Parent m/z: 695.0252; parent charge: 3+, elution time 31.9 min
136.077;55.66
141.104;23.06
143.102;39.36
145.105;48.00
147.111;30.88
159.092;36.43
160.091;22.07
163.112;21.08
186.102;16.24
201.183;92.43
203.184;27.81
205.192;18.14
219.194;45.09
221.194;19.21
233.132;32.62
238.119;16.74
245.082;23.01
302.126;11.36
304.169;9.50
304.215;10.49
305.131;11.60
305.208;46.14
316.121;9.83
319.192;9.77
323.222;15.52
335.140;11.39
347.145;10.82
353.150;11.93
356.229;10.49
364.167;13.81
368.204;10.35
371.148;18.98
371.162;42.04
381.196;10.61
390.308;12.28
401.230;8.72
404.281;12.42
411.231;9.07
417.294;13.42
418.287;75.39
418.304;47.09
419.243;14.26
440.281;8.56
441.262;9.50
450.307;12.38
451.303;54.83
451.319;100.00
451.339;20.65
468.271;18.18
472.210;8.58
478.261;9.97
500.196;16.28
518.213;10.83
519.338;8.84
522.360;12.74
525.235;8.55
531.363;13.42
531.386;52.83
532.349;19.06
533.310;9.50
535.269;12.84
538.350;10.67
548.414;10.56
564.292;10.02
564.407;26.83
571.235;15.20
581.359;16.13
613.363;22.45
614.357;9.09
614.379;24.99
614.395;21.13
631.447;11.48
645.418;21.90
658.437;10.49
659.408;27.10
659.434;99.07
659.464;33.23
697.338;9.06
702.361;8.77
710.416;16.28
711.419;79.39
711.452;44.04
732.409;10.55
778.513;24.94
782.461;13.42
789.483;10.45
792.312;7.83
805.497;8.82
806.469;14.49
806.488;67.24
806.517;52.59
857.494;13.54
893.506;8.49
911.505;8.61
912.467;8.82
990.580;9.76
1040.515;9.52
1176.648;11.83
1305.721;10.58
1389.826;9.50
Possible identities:
* [+304.2054]-YISDEQWGWYK[+304.2054] (very likely, 90%)
PTMs: an iTRAQ 8-plex tag on the N-terminus and an iTRAQ 8-plex tag on K11
Calculated mass: 2082.0672 Da
Precursor mass error: -6.4 ppm
Order not shown by the fragments: S3-E5, G8-W9
Fragment annotation: Imm-Y = 136.077; Imm-W = 159.092; a1 = 440.281; y1 = 451.319; b1 = 468.271; b2 = 581.359; y2 = 614.379; y4 = 857.494; b5 = 912.467; b6 = 1040.515

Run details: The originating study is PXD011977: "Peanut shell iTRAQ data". Source species: Arachis hypogaea. Sample conditions: run type: fraction series; material: shell; extract: high-pH reversed-phase peptide fraction; itraq channels: mixed treatment conditions. Digestion protease: trypsin. Measurements were performed with TripleTOF 5600 as the instrument.